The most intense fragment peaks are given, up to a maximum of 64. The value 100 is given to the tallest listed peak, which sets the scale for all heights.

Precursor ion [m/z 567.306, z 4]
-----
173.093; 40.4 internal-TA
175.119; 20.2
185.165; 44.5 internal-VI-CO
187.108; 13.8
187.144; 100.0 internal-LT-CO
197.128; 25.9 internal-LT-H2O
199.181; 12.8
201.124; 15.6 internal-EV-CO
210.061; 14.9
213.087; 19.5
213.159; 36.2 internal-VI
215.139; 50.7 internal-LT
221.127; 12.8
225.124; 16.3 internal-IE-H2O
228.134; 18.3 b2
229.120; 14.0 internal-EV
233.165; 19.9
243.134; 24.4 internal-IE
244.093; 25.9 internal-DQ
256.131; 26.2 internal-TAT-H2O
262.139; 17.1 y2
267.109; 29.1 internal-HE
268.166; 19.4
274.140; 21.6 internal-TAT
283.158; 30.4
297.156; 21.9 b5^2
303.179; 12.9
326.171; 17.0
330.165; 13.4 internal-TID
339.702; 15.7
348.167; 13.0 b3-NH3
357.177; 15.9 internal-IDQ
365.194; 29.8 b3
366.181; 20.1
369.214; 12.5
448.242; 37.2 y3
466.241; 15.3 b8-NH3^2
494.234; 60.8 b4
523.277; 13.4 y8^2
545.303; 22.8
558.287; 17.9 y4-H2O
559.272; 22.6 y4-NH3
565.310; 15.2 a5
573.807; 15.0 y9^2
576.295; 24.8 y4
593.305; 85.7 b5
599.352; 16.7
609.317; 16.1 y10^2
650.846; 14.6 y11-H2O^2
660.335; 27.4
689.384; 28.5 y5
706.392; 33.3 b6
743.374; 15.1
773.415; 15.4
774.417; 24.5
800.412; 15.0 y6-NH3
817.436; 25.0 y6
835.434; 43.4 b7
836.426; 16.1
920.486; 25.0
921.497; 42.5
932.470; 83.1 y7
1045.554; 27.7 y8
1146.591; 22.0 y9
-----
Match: VQHEVIELTATIDQLQK(+58.01)DK
Confidence in the match: fair
Other possibilities: none found

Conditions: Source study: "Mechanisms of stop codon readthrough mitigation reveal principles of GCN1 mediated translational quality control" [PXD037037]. The study's record names Caenorhabditis elegans and Homo sapiens. Proteolytic enzyme: trypsin. Which instrument and fragmentation? Q Exactive HF and HCD.